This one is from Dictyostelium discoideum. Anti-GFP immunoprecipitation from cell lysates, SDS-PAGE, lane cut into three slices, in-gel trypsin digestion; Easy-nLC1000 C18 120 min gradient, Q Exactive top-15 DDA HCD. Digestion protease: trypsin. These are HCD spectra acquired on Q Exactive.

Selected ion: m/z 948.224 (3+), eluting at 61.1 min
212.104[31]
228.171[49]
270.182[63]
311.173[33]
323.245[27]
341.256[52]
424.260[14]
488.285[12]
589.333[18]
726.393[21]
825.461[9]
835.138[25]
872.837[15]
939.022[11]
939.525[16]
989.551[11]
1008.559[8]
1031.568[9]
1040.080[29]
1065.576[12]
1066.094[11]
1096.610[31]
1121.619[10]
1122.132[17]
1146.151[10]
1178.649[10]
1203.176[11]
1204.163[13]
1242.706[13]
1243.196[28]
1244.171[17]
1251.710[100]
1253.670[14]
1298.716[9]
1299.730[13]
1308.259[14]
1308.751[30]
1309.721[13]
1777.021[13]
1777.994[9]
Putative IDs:
- VKLPNVLTTPIRPDLVNFVHTNLNK, probability 0.99
Modified residues: none
Formula: C130H216N36O35
Monoisotopic mass: 2841.6229 Da
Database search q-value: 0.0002
Order not shown by the fragments: V1-K2, P10-D14, L15-F18, N22-K25
What each peak is:
212.104[31] (internal PN)
228.171[49] (b2)
270.182[63] (unassigned)
311.173[33] (internal PNV)
323.245[27] (b3-H2O)
341.256[52] (b3)
424.260[14] (internal LPNV)
488.285[12] (y4)
589.333[18] (y5)
726.393[21] (y6)
825.461[9] (y7)
835.138[25] (unassigned)
872.837[15] (unassigned)
939.022[11] (y16++)
939.525[16] (y16++ 13C)
989.551[11] (y17++)
1008.559[8] (unassigned)
1031.568[9] (y18-NH3++)
1040.080[29] (y18++)
1065.576[12] (unassigned)
1066.094[11] (unassigned)
1096.610[31] (y19++)
1121.619[10] (unassigned)
1122.132[17] (unassigned)
1146.151[10] (y20++)
1178.649[10] (unassigned)
1203.176[11] (y21++)
1204.163[13] (unassigned)
1242.706[13] (y22-H2O++)
1243.196[28] (y22-NH3++)
1244.171[17] (unassigned)
1251.710[100] (y22++)
1253.670[14] (unassigned)
1298.716[9] (y11)
1299.730[13] (y23-NH3++)
1308.259[14] (unassigned)
1308.751[30] (unassigned)
1309.721[13] (unassigned)
1777.021[13] (unassigned)
1777.994[9] (unassigned)